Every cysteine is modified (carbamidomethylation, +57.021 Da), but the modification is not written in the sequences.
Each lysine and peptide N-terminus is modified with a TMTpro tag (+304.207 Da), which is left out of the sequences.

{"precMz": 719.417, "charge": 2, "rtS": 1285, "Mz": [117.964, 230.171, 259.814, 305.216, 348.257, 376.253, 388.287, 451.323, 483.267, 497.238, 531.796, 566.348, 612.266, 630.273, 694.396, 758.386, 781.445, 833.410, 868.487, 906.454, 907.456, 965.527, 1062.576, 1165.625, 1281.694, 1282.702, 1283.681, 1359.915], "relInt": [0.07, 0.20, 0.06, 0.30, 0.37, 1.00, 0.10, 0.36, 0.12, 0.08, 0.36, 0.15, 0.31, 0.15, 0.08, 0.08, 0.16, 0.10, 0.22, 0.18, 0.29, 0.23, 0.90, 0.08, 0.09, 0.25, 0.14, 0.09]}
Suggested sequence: APPSSQDK
Match confidence: 0.99
Other possibilities: none
Modifications: only the fixed ones | Monoisotopic mass: 1436.8120 Da | Intensity explained: 66% | Bond coverage: 5 of 7 | Organism: Mus musculus
Marked peaks: 451.323 y1+, 566.348 y2+, 781.445 y4+, 965.527 y6+, 483.267 y6++, 1062.576 y7+, 531.796 y7++, 376.253 b1+, 348.257 a1+, 497.238 internal PPSSQ, 612.266 internal PPSSQD, 305.216 intact tag

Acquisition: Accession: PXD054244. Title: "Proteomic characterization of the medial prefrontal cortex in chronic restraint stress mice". The sample was prepared from Mus musculus. Sample conditions: material: medial prefrontal cortex. Enzymatic digestion was performed using trypsin. Source instrument: Orbitrap Fusion Lumos.